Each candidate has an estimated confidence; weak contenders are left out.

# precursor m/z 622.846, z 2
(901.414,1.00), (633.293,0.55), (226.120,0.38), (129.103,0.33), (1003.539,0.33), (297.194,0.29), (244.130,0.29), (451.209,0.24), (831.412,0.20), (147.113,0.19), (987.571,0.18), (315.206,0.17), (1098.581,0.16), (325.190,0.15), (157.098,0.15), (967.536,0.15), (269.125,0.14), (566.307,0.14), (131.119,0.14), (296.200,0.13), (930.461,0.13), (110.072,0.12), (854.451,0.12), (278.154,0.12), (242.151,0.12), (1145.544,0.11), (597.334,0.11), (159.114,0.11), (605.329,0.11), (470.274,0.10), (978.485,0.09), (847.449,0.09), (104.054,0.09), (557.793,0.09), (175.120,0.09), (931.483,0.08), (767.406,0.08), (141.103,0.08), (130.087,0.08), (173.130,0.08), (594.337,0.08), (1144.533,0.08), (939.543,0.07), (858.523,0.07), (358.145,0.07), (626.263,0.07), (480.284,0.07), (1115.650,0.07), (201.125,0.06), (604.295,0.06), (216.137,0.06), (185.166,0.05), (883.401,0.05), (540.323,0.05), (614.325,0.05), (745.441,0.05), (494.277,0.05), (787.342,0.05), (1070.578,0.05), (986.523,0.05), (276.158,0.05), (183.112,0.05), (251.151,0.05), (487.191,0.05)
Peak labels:
y1 +K	147.11
y2 +M	278.15
y7	847.45
y9 +GV	1003.54
y10++ +Q	566.31
b2 +LQ	242.15
b8	854.45
b9 +L	967.54
b10 +M	1098.58
y1-H2O	129.10
y1-NH3	130.09
y10-NH3++	557.79
b6-NH3	594.34
a9	939.54
a10	1070.58
M immonium	104.05
Peptide call: LQGVGRENLMK
Confidence: 99%
PTMs: none
Matched intensity: 25%
Bond coverage: 6 of 10
Protein: DNA replication initiation control protein YabA (DEACI_0502, A0A8S0W1T5)
Protein positions: 61-71
Species: Acididesulfobacillus acetoxydans

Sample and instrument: The origin of the sample is Acididesulfobacillus acetoxydans. Recorded for this sample: strain: DSM 29876; material: cells; medium: anoxic basal medium with glycerol and yeast extract; time: mid-exponential phase; treatment: nitrate as electron acceptor (20 mM nitrate). enzyme=trypsin. Spectra were recorded on Orbitrap Exploris 480 using HCD fragmentation.